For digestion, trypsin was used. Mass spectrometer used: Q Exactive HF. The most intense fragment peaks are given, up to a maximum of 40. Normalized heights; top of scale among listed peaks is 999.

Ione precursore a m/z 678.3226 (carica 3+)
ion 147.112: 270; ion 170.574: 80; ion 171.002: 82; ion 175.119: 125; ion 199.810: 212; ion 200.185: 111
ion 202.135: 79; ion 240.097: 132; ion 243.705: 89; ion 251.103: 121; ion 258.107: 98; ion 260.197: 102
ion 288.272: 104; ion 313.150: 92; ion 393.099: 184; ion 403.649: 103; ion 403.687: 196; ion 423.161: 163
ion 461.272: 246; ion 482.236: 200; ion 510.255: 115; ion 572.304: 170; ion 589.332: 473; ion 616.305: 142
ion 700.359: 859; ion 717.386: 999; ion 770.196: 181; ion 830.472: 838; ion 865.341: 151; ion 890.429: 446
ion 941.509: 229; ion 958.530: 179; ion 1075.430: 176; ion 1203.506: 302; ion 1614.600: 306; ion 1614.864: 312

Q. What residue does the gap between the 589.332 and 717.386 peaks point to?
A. The observed gap, 128.054, agrees with the residue mass of glutamine (Q), 128.059.

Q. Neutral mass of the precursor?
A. Taking the proton mass 1.00728 off the m/z and then multiplying by 3 gives 2031.946 Da.

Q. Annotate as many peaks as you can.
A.
y1 147.11
y2 260.20
y4 461.27
y5 589.33
y6 717.39
y7 830.47
y8 958.53
b4 482.24
b9 1075.43
b10 1203.51
y5-NH3 572.30
y6-NH3 700.36
y8-NH3 941.51
int. EQ-H2O 240.10
int. EQ 258.11

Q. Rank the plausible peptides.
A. DKTHM[Oxidation]ETSEQLQQNSLK (99%)

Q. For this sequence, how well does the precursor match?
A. The calculated m/z equals 678.3250; accordingly, the error equals -3.5 ppm.

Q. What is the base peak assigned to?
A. At m/z 717.386 the ion is y6, which denotes the last 6 residues (QQNSLK), charge 1+.

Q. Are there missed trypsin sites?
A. Yes; the enzyme missed 1, after K2.

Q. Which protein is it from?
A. DH domain-containing protein (A0A3Q0KQR6), residues 141 to 157; it is shared, with other genes numbering 4.